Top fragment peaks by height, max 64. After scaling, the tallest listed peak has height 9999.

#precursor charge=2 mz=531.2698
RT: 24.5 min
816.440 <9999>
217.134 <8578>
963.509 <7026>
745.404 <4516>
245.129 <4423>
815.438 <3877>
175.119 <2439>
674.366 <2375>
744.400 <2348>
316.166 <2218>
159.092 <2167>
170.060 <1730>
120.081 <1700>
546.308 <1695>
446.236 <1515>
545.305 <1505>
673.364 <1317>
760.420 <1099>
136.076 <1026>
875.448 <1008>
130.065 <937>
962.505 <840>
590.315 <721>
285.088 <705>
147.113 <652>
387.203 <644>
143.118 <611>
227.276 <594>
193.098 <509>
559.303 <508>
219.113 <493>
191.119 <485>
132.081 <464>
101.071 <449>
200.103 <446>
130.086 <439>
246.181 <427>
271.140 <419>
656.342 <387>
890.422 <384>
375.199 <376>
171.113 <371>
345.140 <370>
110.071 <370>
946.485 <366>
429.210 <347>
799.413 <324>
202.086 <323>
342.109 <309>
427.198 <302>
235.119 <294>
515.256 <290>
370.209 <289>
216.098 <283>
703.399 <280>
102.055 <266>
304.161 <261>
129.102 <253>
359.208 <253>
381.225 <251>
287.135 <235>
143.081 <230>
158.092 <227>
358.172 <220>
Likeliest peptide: WDGLSQEVK
Confidence: 0.90
Mass error: +5.8 ppm | Matched intensity: 10% | Bonds covered: 6 of 8 | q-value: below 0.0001 | Residues the ladder does not order: S5-E7
Peak annotations: 159.092: Imm-W; 760.420: y7; 875.448: y8; 590.315: y5; 147.113: y1; 101.071: Imm-Q; 130.086: y1-NH3; 246.181: y2; 703.399: y6; 102.055: Imm-E; 129.102: y1-H2O

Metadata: The sample was digested using trypsin. The technique used to fragment the peptides was HCD.